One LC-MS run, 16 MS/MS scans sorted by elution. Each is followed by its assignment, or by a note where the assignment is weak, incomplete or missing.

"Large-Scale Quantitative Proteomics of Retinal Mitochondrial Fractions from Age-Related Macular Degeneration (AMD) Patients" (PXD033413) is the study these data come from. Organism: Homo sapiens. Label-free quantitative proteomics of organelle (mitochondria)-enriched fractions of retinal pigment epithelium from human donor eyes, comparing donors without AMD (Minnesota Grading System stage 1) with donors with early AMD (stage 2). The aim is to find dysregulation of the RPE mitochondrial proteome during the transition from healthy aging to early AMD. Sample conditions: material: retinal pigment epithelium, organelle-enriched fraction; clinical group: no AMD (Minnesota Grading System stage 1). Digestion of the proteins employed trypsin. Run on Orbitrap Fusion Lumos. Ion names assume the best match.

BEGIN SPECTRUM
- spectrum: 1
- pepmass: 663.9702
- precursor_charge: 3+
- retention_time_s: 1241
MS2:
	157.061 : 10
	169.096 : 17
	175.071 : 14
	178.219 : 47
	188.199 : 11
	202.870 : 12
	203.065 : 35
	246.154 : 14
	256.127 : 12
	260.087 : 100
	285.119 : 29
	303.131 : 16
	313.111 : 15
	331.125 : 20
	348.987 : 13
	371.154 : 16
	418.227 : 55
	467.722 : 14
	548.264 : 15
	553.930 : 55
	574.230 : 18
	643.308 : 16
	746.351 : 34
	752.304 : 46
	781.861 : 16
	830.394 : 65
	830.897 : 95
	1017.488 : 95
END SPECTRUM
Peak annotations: 418.227 [y(4)] | 1017.488 [y(11)] | 746.351 [y(15) 2+] | 781.861 [y(16) 2+ +A] | 830.394 [y(17) 2+ +P] | 203.065 [b(2) +SD] | 260.087 [b(3) +G] | 331.125 [b(4) +A] | 313.111 [b(4)-H2O] | 175.071 [a(2)] | 303.131 [a(4)] | 169.096 [internal-AP] | 256.127 [internal-PAS] | 371.154 [internal-PASD] | 643.308 [internal-PASDSK[+57.0215]] | 830.897 [y(17) 2+ M+1]
Candidate peptides:
  SDGAPASDSK[+57.0215]PGSSEAAPSSK: 0.35
  SDGAPASD[+57.0215]SKPGSSEAAPSSK: 0.05
  another sequence or form: 0.60
Localization is not certain.

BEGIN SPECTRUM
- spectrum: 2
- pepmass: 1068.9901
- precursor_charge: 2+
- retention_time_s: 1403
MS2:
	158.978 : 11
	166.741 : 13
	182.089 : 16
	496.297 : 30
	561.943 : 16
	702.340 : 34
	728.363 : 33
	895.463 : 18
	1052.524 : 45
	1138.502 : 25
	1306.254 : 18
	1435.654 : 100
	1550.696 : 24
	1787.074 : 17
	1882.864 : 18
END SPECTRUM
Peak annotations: 728.363 [y(6)] | 1138.502 [y(11)] | 1435.654 [y(14) +PAE] | 1550.696 [y(15) +D] | 702.340 [b(7)]
Candidate peptides:
  VSQGSKDPAEGD[-18.0106]GAQPEETPR: 0.35
  another sequence or form: 0.65

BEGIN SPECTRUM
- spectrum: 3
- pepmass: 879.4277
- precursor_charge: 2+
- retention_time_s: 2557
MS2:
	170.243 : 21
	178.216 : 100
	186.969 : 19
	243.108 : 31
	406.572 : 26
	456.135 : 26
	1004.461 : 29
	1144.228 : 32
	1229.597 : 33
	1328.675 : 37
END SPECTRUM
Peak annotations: 1229.597 [y(10)] | 1328.675 [y(11) +V] | 243.108 [b(2) +NQ]
Candidate peptides:
  NQWVNLNEPEEEKK with an M+1 precursor: 0.60
  another sequence or form: 0.40

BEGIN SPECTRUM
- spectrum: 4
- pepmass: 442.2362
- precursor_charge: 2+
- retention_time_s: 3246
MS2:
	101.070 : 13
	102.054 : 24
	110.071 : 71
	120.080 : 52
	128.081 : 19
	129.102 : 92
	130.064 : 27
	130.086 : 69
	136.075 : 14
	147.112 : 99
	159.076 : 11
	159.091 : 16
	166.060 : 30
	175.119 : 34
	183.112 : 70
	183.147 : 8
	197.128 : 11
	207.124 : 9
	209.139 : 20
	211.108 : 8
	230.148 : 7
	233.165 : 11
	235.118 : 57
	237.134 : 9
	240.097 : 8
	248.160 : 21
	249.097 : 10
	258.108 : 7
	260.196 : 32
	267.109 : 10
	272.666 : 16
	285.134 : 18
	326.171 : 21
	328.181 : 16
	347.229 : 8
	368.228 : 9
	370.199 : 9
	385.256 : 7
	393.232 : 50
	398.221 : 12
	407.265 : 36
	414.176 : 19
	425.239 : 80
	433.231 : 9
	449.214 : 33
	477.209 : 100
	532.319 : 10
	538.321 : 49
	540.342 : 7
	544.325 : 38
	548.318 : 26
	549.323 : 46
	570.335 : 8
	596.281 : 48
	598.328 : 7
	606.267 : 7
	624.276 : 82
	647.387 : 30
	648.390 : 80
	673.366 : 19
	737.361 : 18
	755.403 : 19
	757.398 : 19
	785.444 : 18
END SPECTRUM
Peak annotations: 147.112 [y(1) +K] | 260.196 [y(2) +L] | 407.265 [y(3) +F] | 544.325 [y(4) +H] | 272.666 [y(4) 2+] | 673.366 [y(5) +E] | 211.108 [b(2) +[-18.0106]-EV] | 477.209 [b(4) +EH] | 624.276 [b(5) +F] | 737.361 [b(6) +L] | 129.102 [y(1)-H2O] | 130.086 [y(1)-NH3] | 328.181 [y(5)-H2O 2+] | 755.403 [y(6)-NH3] | 606.267 [b(5)-H2O] | 183.112 [a(2)] | 449.214 [a(4)] | 596.281 [a(5)] | 433.231 [p-H2O 2+] | 249.097 [internal-EH-H2O] | 267.109 [internal-EH] | 285.134 [internal-HF] | 398.221 [internal-HFL] | 414.176 [internal-EHF] | 102.054 [imm(E)] | 110.071 [imm(H)] | 120.080 [imm(F)]
Candidate peptides:
  [-18.0106]-EVEHFLK: 0.70
  another sequence or form: 0.30

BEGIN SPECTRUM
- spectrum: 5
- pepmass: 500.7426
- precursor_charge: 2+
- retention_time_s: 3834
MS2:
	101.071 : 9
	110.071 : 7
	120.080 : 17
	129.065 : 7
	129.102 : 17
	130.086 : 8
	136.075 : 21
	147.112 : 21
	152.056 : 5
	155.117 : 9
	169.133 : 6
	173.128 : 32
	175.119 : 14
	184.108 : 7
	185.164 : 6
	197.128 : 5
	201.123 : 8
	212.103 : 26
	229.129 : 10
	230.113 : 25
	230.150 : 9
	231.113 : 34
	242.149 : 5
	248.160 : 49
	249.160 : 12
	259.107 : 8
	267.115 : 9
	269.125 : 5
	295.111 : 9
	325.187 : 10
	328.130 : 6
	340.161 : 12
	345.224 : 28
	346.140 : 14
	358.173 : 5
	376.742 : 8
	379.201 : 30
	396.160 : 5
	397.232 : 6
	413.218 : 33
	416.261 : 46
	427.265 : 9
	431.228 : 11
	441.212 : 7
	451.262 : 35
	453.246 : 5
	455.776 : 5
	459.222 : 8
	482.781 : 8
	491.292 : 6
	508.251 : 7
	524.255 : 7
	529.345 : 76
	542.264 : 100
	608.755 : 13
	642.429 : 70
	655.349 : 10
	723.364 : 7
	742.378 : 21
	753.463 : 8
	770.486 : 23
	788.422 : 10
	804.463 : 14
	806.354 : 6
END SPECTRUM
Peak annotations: 147.112 [y(1) +K] | 248.160 [y(2) +T] | 379.201 [y(3) +M] | 542.264 [y(4) +Y] | 655.349 [y(5) +I] | 742.378 [y(6) +S] | 259.107 [b(2) +[-18.0106]-EF] | 346.140 [b(3) +S] | 459.222 [b(4) +I] | 129.102 [y(1)-H2O] | 130.086 [y(1)-NH3] | 230.150 [y(2)-H2O] | 524.255 [y(4)-H2O] | 328.130 [b(3)-H2O] | 441.212 [b(4)-H2O] | 231.113 [a(2)] | 431.228 [a(4)] | 396.160 [internal-YMT] | 120.080 [imm(F)] | 136.075 [imm(Y)]
Candidate peptides:
  [-18.0106]-EFSIYMTK: 0.75
  another sequence or form: 0.25

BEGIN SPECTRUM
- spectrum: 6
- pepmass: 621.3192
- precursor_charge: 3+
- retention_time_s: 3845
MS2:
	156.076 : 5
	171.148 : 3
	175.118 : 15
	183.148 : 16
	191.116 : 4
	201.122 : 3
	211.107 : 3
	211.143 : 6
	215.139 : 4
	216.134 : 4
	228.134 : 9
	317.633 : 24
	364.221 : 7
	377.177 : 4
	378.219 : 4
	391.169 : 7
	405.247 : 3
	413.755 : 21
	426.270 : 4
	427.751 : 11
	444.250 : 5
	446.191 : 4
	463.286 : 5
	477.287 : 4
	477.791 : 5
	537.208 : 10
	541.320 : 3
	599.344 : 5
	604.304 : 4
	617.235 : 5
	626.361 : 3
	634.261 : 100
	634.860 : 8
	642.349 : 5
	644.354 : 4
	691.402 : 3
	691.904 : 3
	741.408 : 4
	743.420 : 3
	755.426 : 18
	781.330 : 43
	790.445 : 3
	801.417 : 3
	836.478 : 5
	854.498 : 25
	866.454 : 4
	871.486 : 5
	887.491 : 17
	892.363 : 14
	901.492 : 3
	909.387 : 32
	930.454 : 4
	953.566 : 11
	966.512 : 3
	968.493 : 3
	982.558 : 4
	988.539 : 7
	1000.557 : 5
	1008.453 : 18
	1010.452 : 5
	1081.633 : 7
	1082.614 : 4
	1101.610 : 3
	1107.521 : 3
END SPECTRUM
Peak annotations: 175.118 [y(1) +R] | 377.177 [y(3) +SD] | 537.208 [y(4) +C[+57.0215]] | 634.261 [y(5) +P] | 317.633 [y(5) 2+] | 781.330 [y(6) +F] | 391.169 [y(6) 2+] | 909.387 [y(7) +Q] | 1008.453 [y(8) +V] | 1107.521 [y(9) +V] | 211.143 [b(2) +PI] | 426.270 [b(4) +SK] | 642.349 [b(6) +SE] | 755.426 [b(7) +I] | 378.219 [b(7) 2+] | 854.498 [b(8) +V] | 427.751 [b(8) 2+] | 953.566 [b(9) +V] | 477.287 [b(9) 2+] | 1081.633 [b(10) +Q] | 541.320 [b(10) 2+] | 617.235 [y(5)-NH3] | 892.363 [y(7)-NH3] | 446.191 [y(7)-H2O 2+] | 836.478 [b(8)-H2O] | 183.148 [a(2)] | 201.122 [internal-IS] | 216.134 [internal-SK] | 228.134 [internal-VQ]
Candidate peptides:
  PISKSEIVVQFPC[+57.0215]SDR: 0.99
PTMs: carbamidomethylation on C13

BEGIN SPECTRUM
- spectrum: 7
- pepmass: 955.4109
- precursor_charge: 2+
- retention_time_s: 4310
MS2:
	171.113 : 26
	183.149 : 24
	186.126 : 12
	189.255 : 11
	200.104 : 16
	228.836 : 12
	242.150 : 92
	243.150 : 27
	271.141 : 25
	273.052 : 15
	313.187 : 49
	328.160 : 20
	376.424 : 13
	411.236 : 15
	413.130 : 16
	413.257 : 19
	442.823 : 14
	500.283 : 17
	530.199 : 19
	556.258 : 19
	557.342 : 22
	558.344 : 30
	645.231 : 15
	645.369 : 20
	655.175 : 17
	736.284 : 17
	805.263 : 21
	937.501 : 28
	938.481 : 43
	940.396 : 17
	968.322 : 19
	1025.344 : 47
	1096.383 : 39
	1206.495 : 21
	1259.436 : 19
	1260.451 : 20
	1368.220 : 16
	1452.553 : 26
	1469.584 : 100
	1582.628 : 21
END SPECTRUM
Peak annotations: 530.199 [y(4)] | 645.231 [y(5) +N[+0.9840]] | 805.263 [y(6) +C[+57.0215]] | 968.322 [y(7) +Y] | 1025.344 [y(8) +G] | 1096.383 [y(9) +A] | 1259.436 [y(10) +Y] | 1469.584 [y(12) +PL] | 171.113 [b(2) +GI] | 242.150 [b(3) +A] | 313.187 [b(4) +A] | 1452.553 [y(12)-NH3] | 200.104 [internal-AQ] | 271.141 [internal-AAQ]
Candidate peptides:
  GIAAQPLYAGYC[+57.0215]N[+0.9840]HENM: 0.90
  GIAAQPLYAGYC[+57.0215]NHEN[+0.9840]M: 0.10
Localization is not certain.
PTMs: carbamidomethylation on C12 and deamidation on N13

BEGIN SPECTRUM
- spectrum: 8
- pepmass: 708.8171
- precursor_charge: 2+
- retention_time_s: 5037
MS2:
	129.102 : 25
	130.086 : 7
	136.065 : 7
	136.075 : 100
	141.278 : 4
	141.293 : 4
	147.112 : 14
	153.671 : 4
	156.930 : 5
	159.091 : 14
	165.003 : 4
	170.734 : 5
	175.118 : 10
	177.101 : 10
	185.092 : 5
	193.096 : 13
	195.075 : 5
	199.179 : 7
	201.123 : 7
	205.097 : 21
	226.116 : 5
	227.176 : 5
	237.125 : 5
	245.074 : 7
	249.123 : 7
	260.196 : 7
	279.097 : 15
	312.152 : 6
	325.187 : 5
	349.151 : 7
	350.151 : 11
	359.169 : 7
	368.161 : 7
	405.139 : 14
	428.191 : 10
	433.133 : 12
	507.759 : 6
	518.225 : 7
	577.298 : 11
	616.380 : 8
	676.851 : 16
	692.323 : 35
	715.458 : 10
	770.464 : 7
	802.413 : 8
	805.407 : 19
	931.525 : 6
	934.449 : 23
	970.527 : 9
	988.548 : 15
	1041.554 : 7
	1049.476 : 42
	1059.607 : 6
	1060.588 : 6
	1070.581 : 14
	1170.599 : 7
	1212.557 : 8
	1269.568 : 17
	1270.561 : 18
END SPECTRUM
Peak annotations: 147.112 [y(1) +K] | 260.196 [y(2) +L] | 577.298 [y(5) +N[-17.0265]GY] | 692.323 [y(6) +D] | 805.407 [y(7) +I] | 934.449 [y(8) +E] | 1049.476 [y(9) +D] | 1269.568 [y(11) +GY] | 205.097 [b(2) +FG] | 368.161 [b(3) +Y] | 129.102 [y(1)-H2O] | 130.086 [y(1)-NH3] | 350.151 [b(3)-H2O] | 177.101 [a(2)] | 245.074 [internal-DE] | 279.097 [internal-YD] | 433.133 [internal-DN[-17.0265]GY] | 136.075 [imm(Y)] | 1270.561 [y(11) M+1]
Candidate peptides:
  FGYDEIDN[-17.0265]GYLK: 0.70
  another sequence or form: 0.30

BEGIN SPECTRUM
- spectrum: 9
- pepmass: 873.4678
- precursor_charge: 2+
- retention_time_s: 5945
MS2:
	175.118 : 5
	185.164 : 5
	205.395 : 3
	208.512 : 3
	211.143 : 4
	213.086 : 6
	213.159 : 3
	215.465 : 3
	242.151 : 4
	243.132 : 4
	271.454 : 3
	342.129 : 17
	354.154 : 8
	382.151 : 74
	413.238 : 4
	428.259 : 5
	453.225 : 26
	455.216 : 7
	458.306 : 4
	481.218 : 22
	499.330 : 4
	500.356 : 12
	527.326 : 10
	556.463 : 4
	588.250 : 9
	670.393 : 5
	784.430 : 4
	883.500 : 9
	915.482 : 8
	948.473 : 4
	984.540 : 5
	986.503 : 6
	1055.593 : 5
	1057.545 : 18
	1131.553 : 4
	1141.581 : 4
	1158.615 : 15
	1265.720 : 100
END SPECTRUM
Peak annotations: 175.118 [y(1) +R] | 500.356 [y(4) +VLI] | 883.500 [y(8)] | 984.540 [y(9) +T] | 1055.593 [y(10) +A] | 1265.720 [y(12) +PL] | 382.151 [b(3) +FD[-18.0106]H] | 481.218 [b(4) +V] | 1131.553 [b(11)] | 354.154 [a(3)] | 453.225 [a(4)] | 185.164 [internal-VL-CO] | 211.143 [internal-PL] | 213.159 [internal-VL]
Candidate peptides:
  FD[-18.0106]HVPLATPNGDVLIR: 0.85
  another sequence or form: 0.15
PTMs: dehydration on D2

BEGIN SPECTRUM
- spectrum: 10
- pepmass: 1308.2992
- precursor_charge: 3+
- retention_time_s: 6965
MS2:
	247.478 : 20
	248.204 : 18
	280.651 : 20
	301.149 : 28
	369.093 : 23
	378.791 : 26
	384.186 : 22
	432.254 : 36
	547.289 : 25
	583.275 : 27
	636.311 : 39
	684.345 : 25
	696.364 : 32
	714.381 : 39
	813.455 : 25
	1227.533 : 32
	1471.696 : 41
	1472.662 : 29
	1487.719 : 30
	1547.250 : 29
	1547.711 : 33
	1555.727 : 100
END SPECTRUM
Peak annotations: 432.254 [y(4)] | 547.289 [y(5) +D] | 684.345 [y(6) +H] | 1227.533 [y(10)] | 1487.719 [y(12) +FI] | 1471.696 [y(24) 2+] | 1555.727 [y(26) 2+ +PA] | 714.381 [b(8)] | 813.455 [b(9) +V] | 696.364 [b(8)-H2O] | 301.149 [internal-ATQ] | 636.311 [internal-PAPNQQ]
Candidate peptides:
  LSAAATQAVPAPNQQPEVFC[+57.0215]NQIFINNEWHDAVSR: 0.60
  another sequence or form: 0.40

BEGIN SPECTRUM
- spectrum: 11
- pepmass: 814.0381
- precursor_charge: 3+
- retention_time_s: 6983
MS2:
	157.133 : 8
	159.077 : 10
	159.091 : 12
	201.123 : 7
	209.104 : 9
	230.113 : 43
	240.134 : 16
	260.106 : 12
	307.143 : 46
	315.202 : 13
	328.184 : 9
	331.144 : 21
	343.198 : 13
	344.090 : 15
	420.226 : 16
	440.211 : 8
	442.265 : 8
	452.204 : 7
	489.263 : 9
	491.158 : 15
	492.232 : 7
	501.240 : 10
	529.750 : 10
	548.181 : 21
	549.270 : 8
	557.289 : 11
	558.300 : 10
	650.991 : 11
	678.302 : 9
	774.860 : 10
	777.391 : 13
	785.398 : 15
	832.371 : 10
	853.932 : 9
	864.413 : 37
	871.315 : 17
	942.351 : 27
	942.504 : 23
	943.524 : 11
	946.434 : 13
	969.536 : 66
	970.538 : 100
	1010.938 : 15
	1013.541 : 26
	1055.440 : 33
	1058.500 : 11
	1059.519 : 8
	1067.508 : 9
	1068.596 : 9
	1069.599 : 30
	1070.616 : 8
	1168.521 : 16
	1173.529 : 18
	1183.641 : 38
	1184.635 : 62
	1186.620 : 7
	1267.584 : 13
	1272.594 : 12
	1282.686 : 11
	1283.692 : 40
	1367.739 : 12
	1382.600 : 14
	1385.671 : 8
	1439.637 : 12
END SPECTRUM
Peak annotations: 307.143 [y(2) +C[+57.0215]K] | 420.226 [y(3) +L] | 549.270 [y(4) +E] | 678.302 [y(5) +E] | 777.391 [y(6) +V] | 864.413 [y(7) +S] | 501.240 [y(8) 2+ +H] | 1058.500 [y(9) +G] | 529.750 [y(9) 2+] | 1173.529 [y(10) +D] | 1272.594 [y(11) +V] | 1385.671 [y(12) +I] | 785.398 [y(14) 2+ +AI] | 853.932 [y(15) 2+ +H] | 344.090 [b(3) +C[+39.9949]EA] | 491.158 [b(4) +F] | 548.181 [b(5) +G] | 871.315 [b(7) +WH] | 942.351 [b(8) +A] | 1055.440 [b(9) +I] | 1168.521 [b(10) +I] | 1267.584 [b(11) +V] | 1382.600 [b(12) +D] | 1439.637 [b(13) +G] | 832.371 [b(15) 2+ +HS] | 946.434 [b(17) 2+ +VE] | 1010.938 [b(18) 2+ +E] | 1067.508 [b(19) 2+ +L] | 331.144 [y(5)-NH3 2+] | 492.232 [y(8)-H2O 2+] | 209.104 [internal-HA] | 328.184 [internal-IVD] | 452.204 [internal-GWHA] | 159.091 [imm(W)]
Candidate peptides:
  C[+39.9949]EAFGWHAIIVDGHSVEELC[+57.0215]K: 0.70
  another sequence or form: 0.30

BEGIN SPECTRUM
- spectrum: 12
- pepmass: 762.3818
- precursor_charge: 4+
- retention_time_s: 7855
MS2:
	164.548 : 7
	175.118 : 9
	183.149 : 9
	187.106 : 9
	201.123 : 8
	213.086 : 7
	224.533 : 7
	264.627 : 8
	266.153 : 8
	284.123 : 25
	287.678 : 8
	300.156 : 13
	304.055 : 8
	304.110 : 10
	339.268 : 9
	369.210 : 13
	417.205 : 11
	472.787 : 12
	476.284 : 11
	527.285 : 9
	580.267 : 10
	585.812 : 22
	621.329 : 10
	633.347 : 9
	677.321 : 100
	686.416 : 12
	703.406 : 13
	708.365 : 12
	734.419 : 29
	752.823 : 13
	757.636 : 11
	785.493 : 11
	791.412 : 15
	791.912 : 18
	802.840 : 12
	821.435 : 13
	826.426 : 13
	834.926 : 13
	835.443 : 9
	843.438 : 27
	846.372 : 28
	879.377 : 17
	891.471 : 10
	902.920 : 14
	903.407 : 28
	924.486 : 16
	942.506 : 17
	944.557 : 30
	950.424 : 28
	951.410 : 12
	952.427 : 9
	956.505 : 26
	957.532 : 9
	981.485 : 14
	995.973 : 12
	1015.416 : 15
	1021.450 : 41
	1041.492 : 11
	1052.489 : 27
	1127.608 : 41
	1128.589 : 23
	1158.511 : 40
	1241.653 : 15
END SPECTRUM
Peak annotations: 734.419 [y(7)] | 944.557 [y(9) +PL] | 472.787 [y(9) 2+] | 266.153 [b(3) +PPA] | 476.284 [b(5) +PL] | 686.416 [b(7) +PL] | 785.493 [b(8) +V] | 791.412 [b(15) 2+] | 834.926 [b(16) 2+ +S] | 791.912 [b(15) 2+ M+1]
Candidate peptides:
  PPAPLPLVIWHGMGDSC[+57.0215]C[+57.0215]NPLSMGAIKK: 0.90
PTMs: carbamidomethylation on C17 and carbamidomethylation on C18

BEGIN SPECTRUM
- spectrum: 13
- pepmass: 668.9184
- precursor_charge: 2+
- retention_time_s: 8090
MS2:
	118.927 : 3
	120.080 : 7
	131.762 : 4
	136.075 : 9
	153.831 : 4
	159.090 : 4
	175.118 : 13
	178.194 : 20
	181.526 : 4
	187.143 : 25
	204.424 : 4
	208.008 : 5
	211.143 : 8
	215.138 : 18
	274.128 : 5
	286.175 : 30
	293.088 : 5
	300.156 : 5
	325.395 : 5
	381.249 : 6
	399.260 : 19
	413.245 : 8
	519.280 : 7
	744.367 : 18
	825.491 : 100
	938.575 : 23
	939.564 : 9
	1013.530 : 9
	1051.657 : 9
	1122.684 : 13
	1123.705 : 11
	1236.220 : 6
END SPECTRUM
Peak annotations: 175.118 [y(1) +R] | 825.491 [y(7)] | 413.245 [y(7) 2+] | 938.575 [y(8) +L] | 1051.657 [y(9) +L] | 215.138 [b(2) +TL] | 286.175 [b(3) +A] | 399.260 [b(4) +L] | 381.249 [b(4)-H2O] | 187.143 [a(2)] | 211.143 [internal-LP]
Candidate peptides:
  TLALLPLLQQAR: 0.90
PTMs: none

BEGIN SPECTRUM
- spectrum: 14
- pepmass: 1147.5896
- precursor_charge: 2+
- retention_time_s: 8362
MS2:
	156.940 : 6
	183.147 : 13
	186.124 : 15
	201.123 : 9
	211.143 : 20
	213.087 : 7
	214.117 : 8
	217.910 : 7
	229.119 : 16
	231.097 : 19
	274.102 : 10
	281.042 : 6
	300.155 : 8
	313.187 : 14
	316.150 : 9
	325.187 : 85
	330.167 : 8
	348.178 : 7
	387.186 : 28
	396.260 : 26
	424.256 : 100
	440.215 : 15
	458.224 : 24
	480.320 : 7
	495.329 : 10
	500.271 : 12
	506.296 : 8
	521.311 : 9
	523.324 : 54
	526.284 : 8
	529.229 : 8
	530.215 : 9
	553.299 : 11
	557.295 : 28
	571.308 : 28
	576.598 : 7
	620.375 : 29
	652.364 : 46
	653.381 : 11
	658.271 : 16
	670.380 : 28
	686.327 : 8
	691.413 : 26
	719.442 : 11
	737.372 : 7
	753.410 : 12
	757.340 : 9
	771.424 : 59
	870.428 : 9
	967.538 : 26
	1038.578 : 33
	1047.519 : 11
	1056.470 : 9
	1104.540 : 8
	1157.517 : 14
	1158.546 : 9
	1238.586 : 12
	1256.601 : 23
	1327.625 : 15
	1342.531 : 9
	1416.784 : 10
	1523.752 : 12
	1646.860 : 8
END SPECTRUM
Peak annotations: 348.178 [y(3) +VET] | 771.424 [y(7)] | 967.538 [y(9) +PV] | 1038.578 [y(10) +A] | 201.123 [b(2) +LS] | 316.150 [b(3) +D] | 387.186 [b(4) +A] | 500.271 [b(5) +L] | 571.308 [b(6) +A] | 670.380 [b(7) +V] | 1157.517 [b(11)] | 1256.601 [b(12) +V] | 1327.625 [b(13) +A] | 1523.752 [b(15) +PV] | 231.097 [y(2)-H2O] | 330.167 [y(3)-H2O] | 753.410 [y(7)-H2O] | 553.299 [b(6)-H2O] | 652.364 [b(7)-H2O] | 1238.586 [b(12)-H2O] | 274.102 [internal-SDA] | 300.155 [internal-DAL] | 313.187 [internal-NVV] | 325.187 [internal-PLN] | 424.256 [internal-VPLN] | 521.311 [internal-PVPLN] | 523.324 [internal-PLNVV] | 620.375 [internal-PVPLNV]
Candidate peptides:
  LSDALAVEDDQVAPVPLNVVET: 0.99
PTMs: none

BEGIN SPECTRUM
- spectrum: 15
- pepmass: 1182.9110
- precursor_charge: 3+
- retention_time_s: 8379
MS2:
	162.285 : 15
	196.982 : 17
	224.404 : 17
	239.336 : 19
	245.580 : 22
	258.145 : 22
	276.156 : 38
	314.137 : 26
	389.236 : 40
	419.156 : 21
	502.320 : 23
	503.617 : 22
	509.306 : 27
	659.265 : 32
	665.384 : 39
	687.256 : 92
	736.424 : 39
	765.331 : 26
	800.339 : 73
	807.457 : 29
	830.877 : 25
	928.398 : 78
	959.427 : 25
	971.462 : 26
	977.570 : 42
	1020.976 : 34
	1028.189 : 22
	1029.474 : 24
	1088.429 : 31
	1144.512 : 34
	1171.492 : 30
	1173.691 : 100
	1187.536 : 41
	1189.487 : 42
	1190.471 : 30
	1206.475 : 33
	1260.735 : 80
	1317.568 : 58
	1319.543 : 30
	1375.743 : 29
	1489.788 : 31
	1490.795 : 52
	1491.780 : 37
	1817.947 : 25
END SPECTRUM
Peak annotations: 276.156 [y(2) +EK] | 389.236 [y(3) +L] | 502.320 [y(4) +I] | 665.384 [y(5) +Y] | 736.424 [y(6) +A] | 807.457 [y(7) +A] | 977.570 [y(9) +GL] | 1173.691 [y(11) +PV] | 1260.735 [y(12) +S] | 1375.743 [y(13) +D] | 1489.788 [y(14) +N] | 1817.947 [y(18)] | 419.156 [b(4)] | 687.256 [b(6) +MH] | 800.339 [b(7) +I] | 928.398 [b(8) +Q] | 1088.429 [b(9) +C[+57.0215]] | 1189.487 [b(10) +T] | 1317.568 [b(11) +K] | 765.331 [b(13) 2+ +PD] | 1029.474 [b(19) 2+] | 1187.536 [b(22) 2+ +NDS] | 258.145 [y(2)-H2O] | 1020.976 [b(19)-NH3 2+] | 659.265 [a(6)] | 314.137 [internal-PDT] | 509.306 [internal-PVGLAA] | 1490.795 [y(14) M+1]
Candidate peptides:
  [-18.0106]-ESGYMHIQC[+57.0215]TKPDTVGSALNDSPVGLAAYILEK: 0.65
  another sequence or form: 0.35

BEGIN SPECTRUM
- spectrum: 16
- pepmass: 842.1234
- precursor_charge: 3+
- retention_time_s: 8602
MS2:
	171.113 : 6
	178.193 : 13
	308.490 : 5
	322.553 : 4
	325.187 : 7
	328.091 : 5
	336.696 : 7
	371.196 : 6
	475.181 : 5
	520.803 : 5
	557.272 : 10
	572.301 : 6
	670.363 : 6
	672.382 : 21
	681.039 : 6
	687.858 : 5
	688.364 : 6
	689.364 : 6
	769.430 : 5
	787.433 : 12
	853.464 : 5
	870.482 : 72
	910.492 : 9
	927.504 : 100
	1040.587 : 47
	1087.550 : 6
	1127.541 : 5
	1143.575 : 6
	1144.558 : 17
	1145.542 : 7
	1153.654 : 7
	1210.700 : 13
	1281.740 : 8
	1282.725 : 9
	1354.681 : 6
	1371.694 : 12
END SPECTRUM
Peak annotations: 672.382 [y(5)] | 336.696 [y(5) 2+] | 870.482 [y(7) +PT] | 927.504 [y(8) +G] | 1040.587 [y(9) +I] | 520.803 [y(9) 2+] | 1153.654 [y(10) +I] | 1210.700 [y(11) +G] | 1281.740 [y(12) +A] | 371.196 [b(4)] | 688.364 [b(7) +FGL] | 787.433 [b(8) +V] | 1087.550 [b(11) +NN[+0.9840]A] | 1144.558 [b(12) +G] | 1371.694 [b(15) +VAG] | 853.464 [y(7)-NH3] | 910.492 [y(8)-NH3] | 557.272 [b(6)-H2O] | 670.363 [b(7)-H2O] | 769.430 [b(8)-H2O] | 1127.541 [b(12)-NH3] | 1354.681 [b(15)-NH3] | 171.113 [internal-GL]
Candidate peptides:
  EAGLFGLVNN[+0.9840]AGVAGIIGPTPWLTR: 0.50
  EAGLFGLVN[+0.9840]NAGVAGIIGPTPWLTR: 0.45
Localization is not certain.